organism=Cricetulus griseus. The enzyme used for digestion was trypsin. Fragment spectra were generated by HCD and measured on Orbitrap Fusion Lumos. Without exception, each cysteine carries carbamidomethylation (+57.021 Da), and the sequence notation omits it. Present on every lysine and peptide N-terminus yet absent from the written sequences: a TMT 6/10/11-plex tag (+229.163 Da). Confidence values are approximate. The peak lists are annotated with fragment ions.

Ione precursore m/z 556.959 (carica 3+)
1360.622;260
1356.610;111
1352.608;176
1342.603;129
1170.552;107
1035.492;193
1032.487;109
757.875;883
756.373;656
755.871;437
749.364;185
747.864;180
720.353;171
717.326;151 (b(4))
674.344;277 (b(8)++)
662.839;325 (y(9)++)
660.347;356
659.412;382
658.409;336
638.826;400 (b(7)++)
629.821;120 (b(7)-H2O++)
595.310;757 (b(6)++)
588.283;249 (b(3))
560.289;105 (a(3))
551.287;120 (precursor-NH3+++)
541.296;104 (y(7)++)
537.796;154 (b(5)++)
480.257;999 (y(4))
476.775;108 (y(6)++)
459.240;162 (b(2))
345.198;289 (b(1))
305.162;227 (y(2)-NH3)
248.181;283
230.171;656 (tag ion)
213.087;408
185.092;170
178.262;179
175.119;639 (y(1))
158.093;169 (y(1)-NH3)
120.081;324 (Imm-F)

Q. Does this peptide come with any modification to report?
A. No, there is none to report.

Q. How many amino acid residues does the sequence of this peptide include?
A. It has 10 residues.

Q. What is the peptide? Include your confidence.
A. DNEEKDSAFR 99%

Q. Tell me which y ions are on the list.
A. y1, y4, y6, y7 and y9.

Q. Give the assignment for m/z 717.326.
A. m/z 717.326 is b(4): the first 4 residues (DNEE), charge 1+.